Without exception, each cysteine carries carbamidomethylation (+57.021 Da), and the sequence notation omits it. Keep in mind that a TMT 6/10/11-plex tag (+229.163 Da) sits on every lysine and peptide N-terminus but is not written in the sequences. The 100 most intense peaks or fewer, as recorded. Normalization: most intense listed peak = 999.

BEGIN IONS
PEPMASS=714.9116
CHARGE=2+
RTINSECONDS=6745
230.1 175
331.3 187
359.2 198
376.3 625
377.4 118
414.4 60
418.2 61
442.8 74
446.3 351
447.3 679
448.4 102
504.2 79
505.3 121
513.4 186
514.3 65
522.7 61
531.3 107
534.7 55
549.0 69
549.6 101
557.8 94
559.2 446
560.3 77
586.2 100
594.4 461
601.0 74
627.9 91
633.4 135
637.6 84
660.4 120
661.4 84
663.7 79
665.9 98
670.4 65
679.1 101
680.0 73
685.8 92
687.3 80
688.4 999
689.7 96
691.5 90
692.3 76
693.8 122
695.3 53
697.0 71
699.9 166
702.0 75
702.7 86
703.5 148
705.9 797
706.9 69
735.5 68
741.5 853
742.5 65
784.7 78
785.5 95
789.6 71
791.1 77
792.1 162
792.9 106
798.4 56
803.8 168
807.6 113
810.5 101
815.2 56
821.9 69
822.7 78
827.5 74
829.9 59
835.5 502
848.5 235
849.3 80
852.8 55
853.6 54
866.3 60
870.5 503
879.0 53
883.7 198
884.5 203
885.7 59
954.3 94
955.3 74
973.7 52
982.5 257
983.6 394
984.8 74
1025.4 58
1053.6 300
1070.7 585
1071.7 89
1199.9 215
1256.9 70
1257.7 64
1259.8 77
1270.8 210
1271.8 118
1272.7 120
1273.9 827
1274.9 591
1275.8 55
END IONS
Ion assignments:
* 376.3 = y1
* 447.3 = y2
* 594.4 = y3
* 741.5 = y4
* 870.5 = y5
* 983.6 = y6
* 1070.7 = y7
* 359.2 = b1
* 446.3 = b2
* 559.2 = b3
* 688.4 = b4
* 835.5 = b5
* 982.5 = b6
* 1053.6 = b7
* 670.4 = b4-H2O
* 331.3 = a1
* 418.2 = a2
* 531.3 = a3
* 660.4 = a4
* 705.9 = precursor-H2O++
* 377.4 = y1 iso1
* 448.4 = y2 iso1
* 560.3 = b3 iso1
* 742.5 = y4 iso1
* 984.8 = y6 iso1
* 1071.7 = y7 iso1
Likeliest peptide: ESLEFFAK
Match probability: 99%
Mods: only the fixed ones
Calculated monoisotopic mass: 1427.8066 Da
Matched intensity: 52%
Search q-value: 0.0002
Organism: Paratrimastix pyriformis
Order not fixed by the main ion series: none

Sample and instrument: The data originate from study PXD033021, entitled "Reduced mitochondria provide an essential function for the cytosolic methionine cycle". The sample was sourced from Paratrimastix pyriformis. The sample: material: cells; tmt channels: differential centrifugation subcellular fractions (LOPIT). Digestion: trypsin. MS/MS on Orbitrap Fusion, fragmentation by CID. Fragments were measured at unit resolution, so match them within 0.5 m/z.